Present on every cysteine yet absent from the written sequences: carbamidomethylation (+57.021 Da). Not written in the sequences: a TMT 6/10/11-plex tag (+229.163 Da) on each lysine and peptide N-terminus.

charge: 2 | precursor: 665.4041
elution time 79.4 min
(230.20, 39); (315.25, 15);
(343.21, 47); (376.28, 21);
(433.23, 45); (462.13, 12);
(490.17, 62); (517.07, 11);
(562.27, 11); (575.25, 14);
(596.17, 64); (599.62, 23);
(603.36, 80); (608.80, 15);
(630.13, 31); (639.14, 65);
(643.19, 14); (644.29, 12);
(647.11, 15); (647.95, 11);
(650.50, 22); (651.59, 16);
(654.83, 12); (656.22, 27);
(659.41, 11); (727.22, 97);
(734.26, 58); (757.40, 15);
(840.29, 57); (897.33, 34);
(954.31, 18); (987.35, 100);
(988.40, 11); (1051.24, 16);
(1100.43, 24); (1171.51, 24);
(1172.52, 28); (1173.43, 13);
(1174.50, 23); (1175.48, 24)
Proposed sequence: LFIMYGK
Conf.: high
Mods: only the fixed ones
Chemical formula: C59[13C]8H106N10[15N]2O13S
Calculated monoisotopic mass: 1328.7932 Da
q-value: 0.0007
Organism: Mus musculus
Assignments:
(230.20, 39) "n/a"; (315.25, 15) "n/a";
(343.21, 47) "b(1)"; (376.28, 21) "y(1)";
(433.23, 45) "y(2)"; (462.13, 12) "a(2)";
(490.17, 62) "b(2)"; (517.07, 11) "n/a";
(562.27, 11) "n/a"; (575.25, 14) "a(3)";
(596.17, 64) "y(3)"; (599.62, 23) "n/a";
(603.36, 80) "b(3)"; (608.80, 15) "n/a";
(630.13, 31) "n/a"; (639.14, 65) "n/a";
(643.19, 14) "n/a"; (644.29, 12) "n/a";
(647.11, 15) "n/a"; (647.95, 11) "n/a";
(650.50, 22) "n/a"; (651.59, 16) "n/a";
(654.83, 12) "n/a"; (656.22, 27) "p-H2O^2";
(659.41, 11) "n/a"; (727.22, 97) "y(4)";
(734.26, 58) "b(4)"; (757.40, 15) "n/a";
(840.29, 57) "y(5)"; (897.33, 34) "b(5)";
(954.31, 18) "b(6)"; (987.35, 100) "y(6)";
(988.40, 11) "y(6)+i"; (1051.24, 16) "n/a";
(1100.43, 24) "n/a"; (1171.51, 24) "n/a";
(1172.52, 28) "n/a"; (1173.43, 13) "n/a";
(1174.50, 23) "n/a"; (1175.48, 24) "n/a"

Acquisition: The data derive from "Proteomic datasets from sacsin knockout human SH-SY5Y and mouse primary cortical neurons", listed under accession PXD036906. The sample under study is from Mus musculus. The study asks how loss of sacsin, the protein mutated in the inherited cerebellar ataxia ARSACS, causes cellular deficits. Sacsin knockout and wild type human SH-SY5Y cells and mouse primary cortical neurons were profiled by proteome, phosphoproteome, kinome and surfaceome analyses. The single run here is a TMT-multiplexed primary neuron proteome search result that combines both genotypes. Peptides were generated by digestion with trypsin. Fragmentation mode: CID. The fragment scans are low resolution (about ±0.5 m/z).